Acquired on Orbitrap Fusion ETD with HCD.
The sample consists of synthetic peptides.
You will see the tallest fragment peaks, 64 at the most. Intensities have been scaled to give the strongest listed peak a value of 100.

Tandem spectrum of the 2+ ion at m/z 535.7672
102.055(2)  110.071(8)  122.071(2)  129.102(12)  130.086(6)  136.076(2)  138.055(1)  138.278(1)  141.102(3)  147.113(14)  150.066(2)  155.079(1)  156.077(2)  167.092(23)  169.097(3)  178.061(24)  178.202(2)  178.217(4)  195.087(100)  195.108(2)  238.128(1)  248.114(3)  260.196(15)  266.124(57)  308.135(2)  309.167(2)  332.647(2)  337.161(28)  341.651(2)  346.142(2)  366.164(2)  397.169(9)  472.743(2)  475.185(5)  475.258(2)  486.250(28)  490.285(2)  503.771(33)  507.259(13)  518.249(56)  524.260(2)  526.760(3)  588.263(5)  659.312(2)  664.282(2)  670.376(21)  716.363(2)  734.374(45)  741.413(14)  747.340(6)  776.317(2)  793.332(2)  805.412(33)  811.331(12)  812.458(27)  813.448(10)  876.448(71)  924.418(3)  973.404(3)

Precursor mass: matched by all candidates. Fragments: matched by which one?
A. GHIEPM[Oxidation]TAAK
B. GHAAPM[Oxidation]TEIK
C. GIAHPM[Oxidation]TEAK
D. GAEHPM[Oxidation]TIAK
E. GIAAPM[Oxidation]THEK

B. Matched ions (b and y): 5 for A, 13 for B, 3 for C, 4 for D and 3 for E.

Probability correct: 99%
Identified fragments:
ion	m/z
y1	147.11
y2	260.20
y4	490.29
y6	734.37
y7	805.41
y8	876.45
y9^2+	507.26
b2	195.09
b3	266.12
b4	337.16
b7^2+	341.65
b8	811.33
b9	924.42
y1-18	129.10
y1-17	130.09
y6-64	670.38
y6-18	716.36
y7-64	741.41
y8-64	812.46
y9-64^2+	475.26
b3-18	248.11
b7-18	664.28
b7-18^2+	332.65
b8-64	747.34
b8-18	793.33
b8-18^2+	397.17
a2	167.09
a3	238.13
a4	309.17
prec-64^2+	503.77
prec-18^2+	526.76
int. AP-28	141.10
int. AP	169.10
int. PM[Oxidation]T	346.14
int. PM[Oxidation]TE	475.19
int. PM[Oxidation]TEI	588.26
Imm-E	102.06
Imm-H	110.07
y8-64 13C	813.45